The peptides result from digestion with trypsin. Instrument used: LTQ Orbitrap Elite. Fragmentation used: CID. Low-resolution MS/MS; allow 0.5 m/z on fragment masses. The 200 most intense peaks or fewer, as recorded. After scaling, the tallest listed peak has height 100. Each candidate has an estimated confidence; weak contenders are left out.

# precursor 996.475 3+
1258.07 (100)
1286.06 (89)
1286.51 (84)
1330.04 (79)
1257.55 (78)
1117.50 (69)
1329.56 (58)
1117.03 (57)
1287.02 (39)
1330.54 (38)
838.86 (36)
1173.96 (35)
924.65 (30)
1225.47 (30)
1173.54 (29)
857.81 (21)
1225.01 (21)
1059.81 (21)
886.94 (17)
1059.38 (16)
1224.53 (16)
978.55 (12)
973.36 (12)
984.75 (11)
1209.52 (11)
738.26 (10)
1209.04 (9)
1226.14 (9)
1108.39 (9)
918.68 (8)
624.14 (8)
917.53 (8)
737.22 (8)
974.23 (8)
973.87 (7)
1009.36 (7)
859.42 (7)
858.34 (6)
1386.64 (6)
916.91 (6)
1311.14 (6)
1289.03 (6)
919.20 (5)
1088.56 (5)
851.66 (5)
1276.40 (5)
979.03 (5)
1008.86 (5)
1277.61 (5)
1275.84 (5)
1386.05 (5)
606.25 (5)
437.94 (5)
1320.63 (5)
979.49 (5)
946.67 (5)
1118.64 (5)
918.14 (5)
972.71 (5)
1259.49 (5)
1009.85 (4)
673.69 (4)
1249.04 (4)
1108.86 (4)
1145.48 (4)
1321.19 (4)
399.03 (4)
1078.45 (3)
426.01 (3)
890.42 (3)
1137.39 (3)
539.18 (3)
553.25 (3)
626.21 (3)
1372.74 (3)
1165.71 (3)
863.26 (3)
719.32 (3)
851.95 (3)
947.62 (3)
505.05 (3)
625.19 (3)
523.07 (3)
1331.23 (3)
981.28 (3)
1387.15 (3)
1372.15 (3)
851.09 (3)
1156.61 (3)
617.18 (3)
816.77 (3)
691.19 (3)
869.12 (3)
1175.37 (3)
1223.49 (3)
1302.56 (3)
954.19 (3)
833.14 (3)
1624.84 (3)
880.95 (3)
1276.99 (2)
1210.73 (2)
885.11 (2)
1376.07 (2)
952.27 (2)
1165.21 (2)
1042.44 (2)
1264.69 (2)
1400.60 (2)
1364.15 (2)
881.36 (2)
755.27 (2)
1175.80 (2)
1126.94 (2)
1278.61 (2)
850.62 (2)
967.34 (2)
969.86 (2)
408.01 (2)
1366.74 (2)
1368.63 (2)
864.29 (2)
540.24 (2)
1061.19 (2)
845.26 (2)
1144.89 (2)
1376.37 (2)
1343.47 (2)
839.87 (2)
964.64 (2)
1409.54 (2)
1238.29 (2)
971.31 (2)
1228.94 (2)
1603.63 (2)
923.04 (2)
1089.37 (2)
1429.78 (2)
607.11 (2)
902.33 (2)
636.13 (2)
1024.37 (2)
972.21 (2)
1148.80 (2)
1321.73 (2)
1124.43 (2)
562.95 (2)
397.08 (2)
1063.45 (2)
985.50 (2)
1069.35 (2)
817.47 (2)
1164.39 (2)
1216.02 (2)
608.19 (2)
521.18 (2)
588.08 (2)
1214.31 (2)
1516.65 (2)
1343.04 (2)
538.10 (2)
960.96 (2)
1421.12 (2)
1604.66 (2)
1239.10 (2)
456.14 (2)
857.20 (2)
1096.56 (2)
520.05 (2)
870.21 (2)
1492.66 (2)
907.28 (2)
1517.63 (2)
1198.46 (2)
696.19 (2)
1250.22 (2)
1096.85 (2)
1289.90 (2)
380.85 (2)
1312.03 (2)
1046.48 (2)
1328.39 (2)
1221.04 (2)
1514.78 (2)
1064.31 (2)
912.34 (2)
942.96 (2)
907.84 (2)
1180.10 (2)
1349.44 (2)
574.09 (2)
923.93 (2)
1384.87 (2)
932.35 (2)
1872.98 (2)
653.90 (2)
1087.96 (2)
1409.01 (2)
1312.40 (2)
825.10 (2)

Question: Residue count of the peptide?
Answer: The peptide is 27 residues long.

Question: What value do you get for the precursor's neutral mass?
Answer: 2986.403 Da, obtained as 3 × (m/z − 1.00728).

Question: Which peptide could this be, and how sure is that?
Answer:
1. ESLSGPALDTALDELENQWNLGESDRK - 0.99

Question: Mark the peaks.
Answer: 738.26 (y12^2) | 859.42 (y14^2 +EL) | 973.36 (y16^2 +LD) | 1059.81 (y18^2 +TA) | 1117.50 (y19^2 +D) | 1173.96 (y20^2 +L) | 1209.52 (y21^2 +A) | 1258.07 (y22^2 +P) | 838.86 (y22^3) | 1286.51 (y23^2 +G) | 857.81 (y23^3) | 1330.04 (y24^2 +S) | 886.94 (y24^3) | 924.65 (y25^3 +L) | 755.27 (b8) | 1042.44 (b11 +DTA) | 624.14 (b7-H2O) | 918.68 (y8 or y25-H2O^3) | 1108.39 (y19-H2O^2 or y19-NH3^2) | 625.19 (b7-H2O M+1)

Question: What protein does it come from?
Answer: Carbamoyl phosphate synthase large chain (carB, A0A7Y2R6A8, Rhizobium laguerreae), residues 171 to 197.

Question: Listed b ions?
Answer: b8 and b11.

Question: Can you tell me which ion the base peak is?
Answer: For m/z 1258.07, the assignment is y22^2: the last 22 residues (PALDTALDELENQWNLGESDRK), charge 2+.